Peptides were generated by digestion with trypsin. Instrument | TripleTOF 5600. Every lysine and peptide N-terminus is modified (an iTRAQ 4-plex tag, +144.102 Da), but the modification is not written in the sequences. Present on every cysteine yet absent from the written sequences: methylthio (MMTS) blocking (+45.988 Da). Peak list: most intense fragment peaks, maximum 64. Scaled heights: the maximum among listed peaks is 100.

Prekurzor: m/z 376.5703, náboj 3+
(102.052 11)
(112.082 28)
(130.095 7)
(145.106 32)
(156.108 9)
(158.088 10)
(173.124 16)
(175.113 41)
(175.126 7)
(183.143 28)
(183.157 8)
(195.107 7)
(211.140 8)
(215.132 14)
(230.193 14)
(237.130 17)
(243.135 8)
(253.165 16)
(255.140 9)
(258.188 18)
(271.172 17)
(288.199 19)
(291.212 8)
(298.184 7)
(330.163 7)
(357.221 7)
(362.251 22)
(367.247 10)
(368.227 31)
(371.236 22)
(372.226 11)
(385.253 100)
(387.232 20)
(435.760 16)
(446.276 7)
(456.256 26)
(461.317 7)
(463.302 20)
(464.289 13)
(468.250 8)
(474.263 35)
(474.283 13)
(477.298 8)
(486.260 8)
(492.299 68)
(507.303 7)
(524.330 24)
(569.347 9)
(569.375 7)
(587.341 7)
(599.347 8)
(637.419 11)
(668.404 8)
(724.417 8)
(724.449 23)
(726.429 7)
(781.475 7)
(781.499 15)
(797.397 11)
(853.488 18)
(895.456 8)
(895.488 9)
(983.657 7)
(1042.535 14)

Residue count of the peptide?
8 amino acid residues.

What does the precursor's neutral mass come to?
1126.689 Da [(m/z − 1.00728) × 3].

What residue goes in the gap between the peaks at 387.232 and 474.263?
The step is 87.031; serine (S) has residue mass 87.032 and matches it.

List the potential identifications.
  LESLRPIR: very strong, 99%

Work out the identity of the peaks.
158.09 = y1-NH3, 211.14 = internal PI, 230.19 = a1, 258.19 = b1, 271.17 = y2-NH3, 288.20 = y2, 330.16 = internal ESL, 357.22 = internal SLR, 368.23 = y3-NH3, 371.24 = y6++, 372.23 = b5++, 385.25 = y3, 387.23 = b2, 435.76 = y7++, 446.28 = a3, 456.26 = b3-H2O, 474.26 = b3, 477.30 = b7++, 486.26 = internal ESLR, 524.33 = y4-NH3, 569.35 = b4-H2O, 587.34 = b4, 637.42 = y5-NH3, 724.45 = y6-NH3, 726.43 = b5-NH3, 853.49 = y7-NH3

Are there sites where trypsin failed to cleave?
Count: 0.